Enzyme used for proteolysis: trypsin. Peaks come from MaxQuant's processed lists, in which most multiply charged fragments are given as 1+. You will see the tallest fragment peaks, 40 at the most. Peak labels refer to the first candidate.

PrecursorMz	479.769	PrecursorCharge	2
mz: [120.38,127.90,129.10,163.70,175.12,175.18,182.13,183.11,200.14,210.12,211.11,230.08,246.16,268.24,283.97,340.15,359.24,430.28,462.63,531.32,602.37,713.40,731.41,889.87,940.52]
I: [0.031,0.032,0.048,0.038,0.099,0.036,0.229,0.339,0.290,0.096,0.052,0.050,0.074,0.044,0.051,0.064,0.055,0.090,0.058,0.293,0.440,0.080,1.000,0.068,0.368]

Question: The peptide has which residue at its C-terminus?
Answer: R, that is, arginine.

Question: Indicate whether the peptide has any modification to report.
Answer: No, there is none to report.

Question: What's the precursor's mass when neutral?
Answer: 957.523 Da, found by subtracting 1.00728 from the m/z and multiplying the difference by 2.

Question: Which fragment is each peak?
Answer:
  175.12 y1
  246.16 y2
  359.24 y3
  430.28 y4
  531.32 y5
  602.37 y6
  731.41 y7
  713.40 y7-18
  210.12 b2-18
  211.11 b2-17
  340.15 b3-17
  200.14 a2

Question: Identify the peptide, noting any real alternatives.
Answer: QVEATALAR
Confidence: very high, 99%
Other possibilities: nothing close

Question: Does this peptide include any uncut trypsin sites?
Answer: Missed cleavages: none.

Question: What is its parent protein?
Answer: SH3 domain-containing kinase-binding protein 1-like isoform X1 (LOC113500745, A0A7E5WB70, Trichoplusia ni), residues 641 to 649.

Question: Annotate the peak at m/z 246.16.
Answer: That's y2 at m/z 246.16, in other words the last 2 residues (AR), charge 1+.